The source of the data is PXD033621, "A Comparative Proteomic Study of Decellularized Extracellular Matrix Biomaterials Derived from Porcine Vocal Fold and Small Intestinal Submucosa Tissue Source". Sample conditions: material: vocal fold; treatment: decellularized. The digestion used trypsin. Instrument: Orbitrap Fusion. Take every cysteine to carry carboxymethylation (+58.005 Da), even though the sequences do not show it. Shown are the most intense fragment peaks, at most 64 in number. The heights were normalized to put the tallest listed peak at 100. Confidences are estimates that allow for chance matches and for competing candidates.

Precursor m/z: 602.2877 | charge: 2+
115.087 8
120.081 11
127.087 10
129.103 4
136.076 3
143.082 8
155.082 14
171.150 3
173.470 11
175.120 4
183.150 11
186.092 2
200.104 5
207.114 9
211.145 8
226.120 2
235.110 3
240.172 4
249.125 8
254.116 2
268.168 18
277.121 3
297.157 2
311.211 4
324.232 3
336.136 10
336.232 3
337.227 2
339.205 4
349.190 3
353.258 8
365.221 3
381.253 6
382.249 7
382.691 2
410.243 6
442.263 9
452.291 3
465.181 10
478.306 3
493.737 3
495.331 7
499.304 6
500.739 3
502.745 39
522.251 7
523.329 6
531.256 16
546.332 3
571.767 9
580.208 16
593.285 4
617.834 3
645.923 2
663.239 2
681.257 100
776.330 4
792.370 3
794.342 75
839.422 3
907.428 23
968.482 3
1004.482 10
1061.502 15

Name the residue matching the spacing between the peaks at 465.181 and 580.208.
The separation is 115.027, consistent with aspartate (D) at residue mass 115.027.

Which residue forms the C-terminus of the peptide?
Arginine, R.

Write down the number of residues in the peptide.
11 residues in total.

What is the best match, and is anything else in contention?
AAGPLLTDECR
ID confidence: 99%

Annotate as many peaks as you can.
a2 at 115.087, GP-CO internal at 127.087, b2 at 143.082, GP internal at 155.082, y1 at 175.120, PL-CO internal at 183.150, b3 at 200.104, PL internal at 211.145, AGP internal at 226.120, GPL internal at 268.168, b4 at 297.157, PLL internal at 324.232, y2 at 336.136, AGPL internal at 339.205, GPLL internal at 381.253, a5 at 382.249, b5 at 410.243, y3 at 465.181, y8-H2O²⁺ at 493.737, a6 at 495.331, y8²⁺ at 502.745, y9-H2O²⁺ at 522.251, b6 at 523.329, y9²⁺ at 531.256, y4 at 580.208, precursor-H2O²⁺ at 593.285, y5 at 681.257, y6-H2O at 776.330, y6 at 794.342, y7 at 907.428, y8 at 1004.482, y9 at 1061.502

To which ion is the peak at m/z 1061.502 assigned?
m/z 1061.502: y9, the last 9 residues (GPLLTDECR), charge 1+.

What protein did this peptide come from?
Mono-ADP ribosylhydrolase 1 (MACROD1, A0A8D1EX93), residues 187 to 197; the same sequence is also encoded elsewhere (other genes: 3).